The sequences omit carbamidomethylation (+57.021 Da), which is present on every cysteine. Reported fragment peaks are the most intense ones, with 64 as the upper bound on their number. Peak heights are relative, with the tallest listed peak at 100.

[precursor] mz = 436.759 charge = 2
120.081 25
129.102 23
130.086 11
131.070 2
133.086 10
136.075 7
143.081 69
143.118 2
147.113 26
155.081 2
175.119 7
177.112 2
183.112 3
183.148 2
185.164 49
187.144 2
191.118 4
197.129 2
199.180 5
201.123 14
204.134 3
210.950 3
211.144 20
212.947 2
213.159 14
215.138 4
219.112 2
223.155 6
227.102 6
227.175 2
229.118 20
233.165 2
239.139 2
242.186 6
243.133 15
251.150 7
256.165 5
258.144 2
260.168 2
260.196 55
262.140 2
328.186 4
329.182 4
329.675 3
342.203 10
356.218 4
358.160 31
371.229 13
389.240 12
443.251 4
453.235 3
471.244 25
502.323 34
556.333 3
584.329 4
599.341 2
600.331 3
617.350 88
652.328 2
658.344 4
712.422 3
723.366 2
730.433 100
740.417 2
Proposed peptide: [+43.0058]-VLDLELK
Est. probability: 0.80
Measured neutral mass: 871.503 Da
What each peak is:
129.102 y1-H2O
130.086 y1-NH3
143.081 b1
147.113 y1
201.123 int(LD-CO)
215.138 int(LE-CO)
229.118 int(LD)
242.186 y2-H2O
243.133 int(LE)
256.165 b2
260.196 y2
342.203 int(LDL)
356.218 int(LEL)
358.160 int(DLE)
371.229 y3-H2O
389.240 y3
471.244 int(LDLE)
502.323 y4
599.341 y5-H2O
617.350 y5
712.422 y6-H2O
730.433 y6

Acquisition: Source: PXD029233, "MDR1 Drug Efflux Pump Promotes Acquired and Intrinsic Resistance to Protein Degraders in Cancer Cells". The biological material was derived from Homo sapiens. The sample: strain: SUM159; material: cancer cells; resistance: MZ1-resistant; extract: total proteome. Digestion of the proteins employed trypsin. Fragmentation: HCD.